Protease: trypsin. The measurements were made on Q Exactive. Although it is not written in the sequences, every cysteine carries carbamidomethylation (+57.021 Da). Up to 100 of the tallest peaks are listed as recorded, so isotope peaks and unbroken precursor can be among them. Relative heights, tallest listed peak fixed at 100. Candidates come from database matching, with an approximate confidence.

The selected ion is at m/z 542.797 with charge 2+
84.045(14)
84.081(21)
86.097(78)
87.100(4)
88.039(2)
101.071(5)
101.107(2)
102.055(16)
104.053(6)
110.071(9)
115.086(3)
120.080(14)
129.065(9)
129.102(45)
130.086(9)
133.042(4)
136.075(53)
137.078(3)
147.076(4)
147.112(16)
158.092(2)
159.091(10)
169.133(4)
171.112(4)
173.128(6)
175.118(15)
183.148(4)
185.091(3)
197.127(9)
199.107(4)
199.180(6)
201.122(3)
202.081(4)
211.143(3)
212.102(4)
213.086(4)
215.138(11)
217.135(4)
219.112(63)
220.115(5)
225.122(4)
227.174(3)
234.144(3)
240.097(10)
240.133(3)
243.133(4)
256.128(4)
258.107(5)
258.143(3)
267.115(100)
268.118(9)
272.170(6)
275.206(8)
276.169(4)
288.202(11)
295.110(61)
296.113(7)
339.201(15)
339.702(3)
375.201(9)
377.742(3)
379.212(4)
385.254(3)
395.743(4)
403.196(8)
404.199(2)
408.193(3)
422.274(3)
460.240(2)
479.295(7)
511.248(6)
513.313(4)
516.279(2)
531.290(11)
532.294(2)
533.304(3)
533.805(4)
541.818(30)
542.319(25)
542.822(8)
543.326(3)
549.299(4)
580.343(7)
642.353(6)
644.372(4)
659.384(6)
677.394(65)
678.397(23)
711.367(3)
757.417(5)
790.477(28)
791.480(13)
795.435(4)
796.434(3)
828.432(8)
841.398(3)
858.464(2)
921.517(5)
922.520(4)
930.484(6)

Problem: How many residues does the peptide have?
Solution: The peptide is 9 residues long.

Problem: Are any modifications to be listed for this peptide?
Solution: No reportable modification.

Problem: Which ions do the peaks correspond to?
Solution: y1 147.112; y2 275.206; y3 422.274; y4 479.295; y5 580.343; y6 677.394; y6²⁺ 339.201; y7 790.477; y7²⁺ 395.743; y8 921.517; b2 295.110; b3 408.193; y1-H2O 129.102; y1-NH3 130.086; y6-H2O 659.384; a2 267.115; internal-PT-CO 171.112; internal-LP-CO 183.148; internal-PT 199.107; internal-LP 211.143; internal-PTG 256.128; internal-FK 276.169; internal-PTGF 403.196; internal-PTGFK 531.290; Imm-K-NH3 84.081; Imm-L/I 86.097; Imm-K 101.107; Imm-M 104.053; Imm-F 120.080; Imm-Y 136.075; Imm-L/I+i 87.100; Imm-Y+i 137.078; a2+i 268.118; b2+i 296.113; y6²⁺+i 339.702; internal-PTGF+i 404.199; internal-PTGFK+i 532.294; y6+i 678.397; y7+i 791.480; y8+i 922.520

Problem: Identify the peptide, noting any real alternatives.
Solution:
1) YMLPTGFKK | 99%

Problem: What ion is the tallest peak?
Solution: The peak at m/z 267.115 is assigned to a2, which represents the first 2 residues (YM), charge 1+, minus CO.

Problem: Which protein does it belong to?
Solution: 60S ribosomal protein L32 (rpl32, A0A671Y5Y9), residues 68 to 76.